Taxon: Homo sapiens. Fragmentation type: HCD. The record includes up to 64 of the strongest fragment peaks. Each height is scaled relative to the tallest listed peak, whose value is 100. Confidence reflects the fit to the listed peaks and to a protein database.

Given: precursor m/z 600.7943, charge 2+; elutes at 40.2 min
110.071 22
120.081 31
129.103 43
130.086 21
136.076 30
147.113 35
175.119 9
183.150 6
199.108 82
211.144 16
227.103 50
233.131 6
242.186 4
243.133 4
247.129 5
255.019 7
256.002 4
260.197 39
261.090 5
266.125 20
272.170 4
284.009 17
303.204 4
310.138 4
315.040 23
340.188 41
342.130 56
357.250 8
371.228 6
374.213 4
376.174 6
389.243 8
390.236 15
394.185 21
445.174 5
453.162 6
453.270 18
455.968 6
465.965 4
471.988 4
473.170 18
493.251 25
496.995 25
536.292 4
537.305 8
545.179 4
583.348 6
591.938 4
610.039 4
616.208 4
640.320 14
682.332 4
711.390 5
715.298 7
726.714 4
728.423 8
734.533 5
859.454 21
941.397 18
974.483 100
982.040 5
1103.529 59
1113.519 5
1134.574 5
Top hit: PEDMEPLELK - 0.99
Molecular formula: C52H85N11O19S
Calculated mass: 1199.5744 Da
Explained intensity: 63%
Protein: Cyclin-dependent kinase-like 1 (CDKL1, Q00532)
Residues: 243-252
Observed mass: 1199.574 Da
Peak labels:
- 129.103: y(1)-H2O
- 130.086: y(1)-NH3
- 147.113: y(1)
- 183.150: int PL-CO
- 199.108: a(2)
- 211.144: int PL
- 227.103: b(2)
- 242.186: y(2)-H2O
- 243.133: int LE
- 260.197: y(2)
- 261.090: int ME
- 340.188: int EPL
- 342.130: b(3)
- 371.228: y(3)-H2O
- 389.243: y(3)
- 445.174: a(4)
- 453.270: int PLEL
- 473.170: b(4)
- 711.390: y(6)-NH3
- 728.423: y(6)
- 859.454: y(7)
- 941.397: b(8)
- 974.483: y(8)
- 1103.529: y(9)